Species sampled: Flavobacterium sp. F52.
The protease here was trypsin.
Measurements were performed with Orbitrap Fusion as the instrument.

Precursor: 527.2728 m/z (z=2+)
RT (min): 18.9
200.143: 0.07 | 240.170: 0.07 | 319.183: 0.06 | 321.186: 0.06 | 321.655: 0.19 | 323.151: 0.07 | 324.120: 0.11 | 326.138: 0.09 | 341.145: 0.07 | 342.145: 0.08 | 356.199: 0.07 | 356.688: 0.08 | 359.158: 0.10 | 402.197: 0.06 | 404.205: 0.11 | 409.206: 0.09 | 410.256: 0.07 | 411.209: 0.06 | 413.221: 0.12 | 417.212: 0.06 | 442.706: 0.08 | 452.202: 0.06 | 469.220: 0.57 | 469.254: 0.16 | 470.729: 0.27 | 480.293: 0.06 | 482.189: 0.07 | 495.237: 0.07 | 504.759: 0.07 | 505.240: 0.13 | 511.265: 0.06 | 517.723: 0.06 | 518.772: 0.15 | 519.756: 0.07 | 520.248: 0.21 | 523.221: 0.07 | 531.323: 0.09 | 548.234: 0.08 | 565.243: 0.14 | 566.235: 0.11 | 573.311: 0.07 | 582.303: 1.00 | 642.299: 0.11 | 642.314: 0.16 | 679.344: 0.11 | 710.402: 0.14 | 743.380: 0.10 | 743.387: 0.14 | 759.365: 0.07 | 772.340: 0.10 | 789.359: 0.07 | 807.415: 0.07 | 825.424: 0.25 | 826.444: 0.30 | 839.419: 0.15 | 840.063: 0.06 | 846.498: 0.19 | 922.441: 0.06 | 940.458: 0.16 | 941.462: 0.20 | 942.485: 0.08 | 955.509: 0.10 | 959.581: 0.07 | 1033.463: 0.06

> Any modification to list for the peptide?
Yes, as follows: deamidation on N2.

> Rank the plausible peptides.
LN[+0.9840]DKIYMR - secure

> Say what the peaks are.
326.138 = b3-H2O; 413.221 = y6++; 469.220 = y3; 470.729 = y7++; 582.303 = y4; 710.402 = y5; 807.415 = y6-H2O; 825.424 = y6; 922.441 = y7-H2O; 940.458 = y7

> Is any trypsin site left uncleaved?
1: after K4.

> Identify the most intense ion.
m/z 582.303: y4, the last 4 residues (IYMR), charge 1+.

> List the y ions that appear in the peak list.
y3, y4, y5, y6 and y7.

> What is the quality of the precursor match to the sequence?
Using the theoretical m/z of 527.2735, one obtains an error of -1.3 ppm.